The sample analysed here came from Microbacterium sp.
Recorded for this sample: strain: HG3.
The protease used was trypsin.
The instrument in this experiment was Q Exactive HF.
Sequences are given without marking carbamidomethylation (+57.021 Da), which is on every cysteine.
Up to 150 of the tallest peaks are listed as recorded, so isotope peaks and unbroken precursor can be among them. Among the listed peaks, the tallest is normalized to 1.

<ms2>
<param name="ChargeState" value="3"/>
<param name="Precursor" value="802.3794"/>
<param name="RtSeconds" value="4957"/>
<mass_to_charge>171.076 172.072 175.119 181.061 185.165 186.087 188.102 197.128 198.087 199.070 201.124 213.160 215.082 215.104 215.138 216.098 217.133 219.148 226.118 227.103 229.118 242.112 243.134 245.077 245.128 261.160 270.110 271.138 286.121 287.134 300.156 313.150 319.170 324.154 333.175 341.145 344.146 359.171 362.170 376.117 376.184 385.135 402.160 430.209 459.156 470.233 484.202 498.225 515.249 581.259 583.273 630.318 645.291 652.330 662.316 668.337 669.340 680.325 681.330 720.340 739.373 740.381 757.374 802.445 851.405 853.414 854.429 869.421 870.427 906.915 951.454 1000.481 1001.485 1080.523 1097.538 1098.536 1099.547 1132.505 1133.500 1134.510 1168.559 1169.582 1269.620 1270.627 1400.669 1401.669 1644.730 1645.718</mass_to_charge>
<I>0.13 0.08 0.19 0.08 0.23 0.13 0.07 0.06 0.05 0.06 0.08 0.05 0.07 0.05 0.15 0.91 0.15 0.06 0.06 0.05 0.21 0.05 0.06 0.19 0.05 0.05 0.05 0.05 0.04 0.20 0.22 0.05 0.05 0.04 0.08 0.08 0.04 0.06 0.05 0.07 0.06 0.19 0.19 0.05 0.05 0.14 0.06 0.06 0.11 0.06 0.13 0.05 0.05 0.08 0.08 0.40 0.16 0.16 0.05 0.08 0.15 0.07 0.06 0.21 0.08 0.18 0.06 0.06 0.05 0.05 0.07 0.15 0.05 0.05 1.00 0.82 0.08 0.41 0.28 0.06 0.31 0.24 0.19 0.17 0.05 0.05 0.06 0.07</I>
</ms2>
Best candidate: TNADLFVDEMTAPFNAPTHGEK
Match confidence: highly likely
Theoretical neutral mass: 2404.1005 Da; Precursor error: +6.6 ppm; Explained intensity: 65%; Order taken from the database: T1-N2, D8-E9, P17-T18, G20-K22
Labelled peaks: 333.175 (y3), 470.233 (y4), 668.337 (y6), 739.373 (y7), 853.414 (y8), 1000.481 (y9), 1097.538 (y10), 1168.559 (y11), 1269.620 (y12), 1400.669 (y13), 1644.730 (y15), 216.098 (b2), 287.134 (b3), 402.160 (b4), 515.249 (b5), 662.316 (b6), 1080.523 (y10-NH3), 198.087 (b2-H2O), 199.070 (b2-NH3), 270.110 (b3-NH3), 385.135 (b4-NH3), 498.225 (b5-NH3), 645.291 (b6-NH3), 188.102 (a2), 186.087 (internal-NA), 201.124 (internal-DL-CO), 215.104 (internal-VD), 217.133 (internal-PF-CO), 229.118 (internal-DL), 245.077 (internal-DE), 245.128 (internal-PF), 261.160 (internal-LF), 300.156 (internal-ADL), 344.146 (internal-VDE), 359.171 (internal-PFN), 362.170 (internal-FVD), 376.117 (internal-DEM), 376.184 (internal-DLF), 430.209 (internal-APFN), 669.340 (y6 isotope), 740.381 (y7 isotope), 1001.485 (y9 isotope), 1098.536 (y10 isotope), 1099.547 (y10 2nd isotope), 1270.627 (y12 isotope), 1401.669 (y13 isotope)